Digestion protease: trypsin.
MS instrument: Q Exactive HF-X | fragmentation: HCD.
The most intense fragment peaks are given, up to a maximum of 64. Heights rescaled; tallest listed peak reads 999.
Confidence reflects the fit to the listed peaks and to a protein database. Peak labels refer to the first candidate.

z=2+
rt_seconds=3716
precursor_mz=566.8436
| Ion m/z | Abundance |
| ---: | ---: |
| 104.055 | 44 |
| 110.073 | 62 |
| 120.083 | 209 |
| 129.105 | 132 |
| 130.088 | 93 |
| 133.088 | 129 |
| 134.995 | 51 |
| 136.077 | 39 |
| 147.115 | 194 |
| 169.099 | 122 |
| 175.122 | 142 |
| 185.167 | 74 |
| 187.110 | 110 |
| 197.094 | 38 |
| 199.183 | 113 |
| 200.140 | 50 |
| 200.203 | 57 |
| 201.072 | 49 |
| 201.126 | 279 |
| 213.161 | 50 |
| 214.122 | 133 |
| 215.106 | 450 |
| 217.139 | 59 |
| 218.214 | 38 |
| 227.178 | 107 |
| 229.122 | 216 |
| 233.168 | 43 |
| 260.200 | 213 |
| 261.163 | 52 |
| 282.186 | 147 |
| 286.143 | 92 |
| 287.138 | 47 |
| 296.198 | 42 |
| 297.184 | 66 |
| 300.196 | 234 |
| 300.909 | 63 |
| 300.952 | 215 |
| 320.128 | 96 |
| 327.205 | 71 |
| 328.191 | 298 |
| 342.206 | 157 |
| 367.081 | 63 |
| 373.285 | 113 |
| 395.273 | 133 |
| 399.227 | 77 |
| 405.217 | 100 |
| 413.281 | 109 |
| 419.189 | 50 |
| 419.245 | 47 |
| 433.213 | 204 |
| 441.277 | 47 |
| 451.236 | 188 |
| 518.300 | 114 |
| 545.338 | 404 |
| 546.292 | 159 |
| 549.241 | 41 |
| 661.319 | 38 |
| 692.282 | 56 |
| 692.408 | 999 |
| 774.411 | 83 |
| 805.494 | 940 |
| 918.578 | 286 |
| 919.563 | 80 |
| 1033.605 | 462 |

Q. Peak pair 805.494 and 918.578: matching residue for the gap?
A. Measured gap 113.084 versus residue mass 113.084: a match to leucine or isoleucine (L/I).

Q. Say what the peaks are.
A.
Imm-F: 120.083
y1-H2O: 129.105
y1-NH3: 130.088
y1: 147.115
a2: 187.110
b2-H2O: 197.094
internal LL-CO: 199.183
internal N[+0.9840]L-CO: 201.126
b2: 215.106
internal LL: 227.178
internal N[+0.9840]L: 229.122
internal LF-CO: 233.168
y2: 260.200
internal LF: 261.163
internal GDI: 286.143
a3: 300.196
internal FGD: 320.128
b3: 328.191
internal N[+0.9840]LL: 342.206
y3: 373.285
internal GDII: 399.227
a4: 413.281
internal LFGD: 433.213
b4: 441.277
y5: 545.338
y6: 692.408
y7: 805.494
y8: 918.578
y9: 1033.605

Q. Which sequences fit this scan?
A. VN[+0.9840]LLFGDIIK
Match probability: 99%
Other possibilities: nothing close